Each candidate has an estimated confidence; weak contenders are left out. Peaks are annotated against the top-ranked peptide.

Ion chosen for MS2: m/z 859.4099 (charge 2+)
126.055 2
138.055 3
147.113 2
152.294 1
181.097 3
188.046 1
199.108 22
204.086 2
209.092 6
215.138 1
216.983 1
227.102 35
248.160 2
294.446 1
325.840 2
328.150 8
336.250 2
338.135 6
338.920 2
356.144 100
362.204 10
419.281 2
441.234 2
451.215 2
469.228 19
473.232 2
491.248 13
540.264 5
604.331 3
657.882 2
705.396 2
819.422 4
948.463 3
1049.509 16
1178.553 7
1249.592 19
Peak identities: 147.113 is y1 | 199.108 is a2 | 209.092 is b2-H2O | 215.138 is int. TL | 227.102 is b2 | 248.160 is y2 | 328.150 is a3 | 338.135 is b3-H2O | 356.144 is b3 | 362.204 is y3 | 441.234 is a4 | 451.215 is b4-H2O | 469.228 is b4 | 473.232 is y4-H2O | 491.248 is y4 | 540.264 is b5 | 604.331 is y5 | 819.422 is y7 | 948.463 is y8 | 1049.509 is y9 | 1178.553 is y10 | 1249.592 is y11
Peptide: [+26.0157]-EAEIAETENTLENTK (very likely)
PTMs: an acetaldehyde adduct on the N-terminus
Bond coverage: 12 of 14
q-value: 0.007
Species: Plasmodium falciparum
Measured neutral mass: 1716.805 Da
Residues whose order the peaks leave open: E1-A2, N9-T10

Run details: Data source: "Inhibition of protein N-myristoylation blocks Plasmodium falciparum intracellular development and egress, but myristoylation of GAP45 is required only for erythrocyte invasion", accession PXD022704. Organism of origin: Plasmodium falciparum 3D7. Experimental condition: strain: 3D7; material: schizont-stage parasites (saponin-lysed infected erythrocytes); treatment: vehicle (DMSO); time: 11 hours labelling, 34 to 45 hours post-invasion; medium: RPMI 1640 with Albumax II; extract: YnMyr-labelled proteins, neutravidin enriched. Proteins were proteolysed with trypsin. For these measurements the instrument was Q Exactive.